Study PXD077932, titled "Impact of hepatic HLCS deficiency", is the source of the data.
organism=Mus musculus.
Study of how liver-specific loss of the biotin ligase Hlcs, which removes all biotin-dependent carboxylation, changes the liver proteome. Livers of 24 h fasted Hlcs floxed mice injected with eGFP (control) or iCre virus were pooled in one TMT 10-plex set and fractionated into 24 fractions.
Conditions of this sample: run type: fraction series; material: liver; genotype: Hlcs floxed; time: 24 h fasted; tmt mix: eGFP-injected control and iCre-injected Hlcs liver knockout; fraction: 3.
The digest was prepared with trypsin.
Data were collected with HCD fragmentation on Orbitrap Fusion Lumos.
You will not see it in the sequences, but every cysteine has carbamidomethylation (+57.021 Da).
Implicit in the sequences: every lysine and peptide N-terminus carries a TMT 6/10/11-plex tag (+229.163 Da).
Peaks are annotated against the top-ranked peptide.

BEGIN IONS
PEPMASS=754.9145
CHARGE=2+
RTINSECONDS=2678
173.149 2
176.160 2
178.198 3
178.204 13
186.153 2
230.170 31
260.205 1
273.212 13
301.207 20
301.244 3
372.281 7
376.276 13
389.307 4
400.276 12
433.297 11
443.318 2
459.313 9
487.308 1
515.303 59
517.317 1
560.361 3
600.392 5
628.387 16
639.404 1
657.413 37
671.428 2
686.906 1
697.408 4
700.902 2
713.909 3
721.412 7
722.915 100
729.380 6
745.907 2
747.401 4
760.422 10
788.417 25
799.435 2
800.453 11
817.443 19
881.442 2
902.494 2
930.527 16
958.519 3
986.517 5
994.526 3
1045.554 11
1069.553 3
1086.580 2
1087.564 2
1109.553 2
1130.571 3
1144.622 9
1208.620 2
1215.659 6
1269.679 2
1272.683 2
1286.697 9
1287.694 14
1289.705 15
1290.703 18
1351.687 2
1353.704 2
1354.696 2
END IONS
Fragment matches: y1 at 376.28, y4 at 721.41, y5 at 881.44, y6 at 994.53, y7 at 1109.55, y8 at 1208.62, b1 at 301.21, b2 at 400.28, b3 at 515.30, b4 at 628.39, b5 at 788.42, b7 at 986.52, y2-CH4SO at 459.31, y3-CH4SO at 560.36, y4-CH4SO at 657.41, y5-CH4SO at 817.44, y6-CH4SO at 930.53, y7-CH4SO at 1045.55, y8-CH4SO at 1144.62, b8-CH4SO at 1069.55, a1 at 273.21, a2 at 372.28, a3 at 487.31, a4 at 600.39, a5 at 760.42, a7 at 958.52, p-CH4SO 2+ at 722.92, p-H2O 2+ at 745.91, whole tag at 230.17
Sequence: AVDICPTM[Oxidation]K
Estimated probability: 0.99
Formula: C59[13C]8H115N13[15N]2O19S2
Monoisotopic mass: 1507.8144 Da
Cleavages seen: 7 of 8
Protein: Complement C5 (C5, P06684)
Stretches of unproven order: P6-T7